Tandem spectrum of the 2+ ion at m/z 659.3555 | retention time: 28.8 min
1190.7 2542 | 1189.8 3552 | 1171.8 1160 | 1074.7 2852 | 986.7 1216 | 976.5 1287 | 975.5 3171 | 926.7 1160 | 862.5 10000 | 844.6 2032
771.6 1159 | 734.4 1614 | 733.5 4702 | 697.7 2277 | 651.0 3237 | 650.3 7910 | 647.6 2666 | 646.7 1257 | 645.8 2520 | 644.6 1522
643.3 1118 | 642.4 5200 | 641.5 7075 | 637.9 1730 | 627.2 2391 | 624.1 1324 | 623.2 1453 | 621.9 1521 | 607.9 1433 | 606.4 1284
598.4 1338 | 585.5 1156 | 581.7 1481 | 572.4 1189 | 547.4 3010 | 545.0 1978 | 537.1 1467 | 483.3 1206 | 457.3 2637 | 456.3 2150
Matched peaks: 547.4 = y5, 733.5 = y7 +SV, 862.5 = y8 +E, 975.5 = y9 +I, 1074.7 = y10 +V, 1189.8 = y11 +D, 456.3 = b4, 585.5 = b5 +E, 771.6 = b7 +SV, 986.7 = b9 +NT, 650.3 = precursor-H2O++, 734.4 = y7 13C, 976.5 = y9 13C, 1190.7 = y11 13C
Candidate peptides:
#1 KDVIESVNTANK - 0.99
Calculated mass: 1316.6936 Da
Bond coverage: 7 of 11
Order taken from the database: S6-V7, N8-T9, A10-K12

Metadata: The analysed material came from Clostridioides difficile 050-P50-2011. Sample conditions: material: cells (cytoplasmic proteome); genotype: wild type; treatment: low iron; dose: 0.2 µM iron; time: exponential growth phase; medium: Clostridium difficile minimal medium (CDMM). enzyme=trypsin. Tandem mass spectra were obtained on LTQ Orbitrap Elite by means of CID fragmentation. Low-resolution MS/MS; allow 0.5 m/z on fragment masses.